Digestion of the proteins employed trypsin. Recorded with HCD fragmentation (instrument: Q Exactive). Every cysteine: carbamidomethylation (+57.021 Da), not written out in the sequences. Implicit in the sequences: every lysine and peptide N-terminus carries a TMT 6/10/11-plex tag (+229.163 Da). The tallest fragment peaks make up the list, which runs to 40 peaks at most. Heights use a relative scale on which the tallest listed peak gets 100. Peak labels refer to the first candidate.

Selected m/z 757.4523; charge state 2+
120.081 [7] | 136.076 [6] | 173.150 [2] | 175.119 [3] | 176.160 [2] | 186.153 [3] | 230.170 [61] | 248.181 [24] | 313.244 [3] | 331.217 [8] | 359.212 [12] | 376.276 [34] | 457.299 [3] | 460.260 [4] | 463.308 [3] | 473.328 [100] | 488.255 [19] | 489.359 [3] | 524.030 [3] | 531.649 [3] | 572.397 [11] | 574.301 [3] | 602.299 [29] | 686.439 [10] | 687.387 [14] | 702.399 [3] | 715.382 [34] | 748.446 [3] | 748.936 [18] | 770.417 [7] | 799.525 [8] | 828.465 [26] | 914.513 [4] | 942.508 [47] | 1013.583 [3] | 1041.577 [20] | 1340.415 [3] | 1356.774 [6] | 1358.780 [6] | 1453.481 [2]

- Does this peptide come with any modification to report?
  No modification to report.

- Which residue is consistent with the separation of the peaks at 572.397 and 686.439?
  The step is 114.042; asparagine (N) has residue mass 114.043 and matches it.

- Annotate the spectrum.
  y1 +K at 376.276; y2 +P at 473.328; y3 +V at 572.397; y4 +N at 686.439; y5 +L at 799.525; b1 +E at 359.212; b2 +E at 488.255; b3 +N at 602.299; b4 +L at 715.382; b5 +L at 828.465; b6 +N at 942.508; b7 +V at 1041.577; a1 at 331.217; a2 at 460.260; a3 at 574.301; a4 at 687.387; a6 at 914.513; a7 at 1013.583; prec-H2O²⁺ at 748.446; prec-NH3²⁺ at 748.936; whole tag at 230.170

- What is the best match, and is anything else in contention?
  EENLLNVPK (confidence 99%)

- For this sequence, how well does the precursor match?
  Since the calculated m/z is 757.4531, the error works out to -1.1 ppm.

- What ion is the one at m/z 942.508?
  The ion b6 gives the peak at m/z 942.508; it corresponds to the first 6 residues (EENLLN), charge 1+.

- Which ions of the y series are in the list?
  y1, y2, y3, y4 and y5.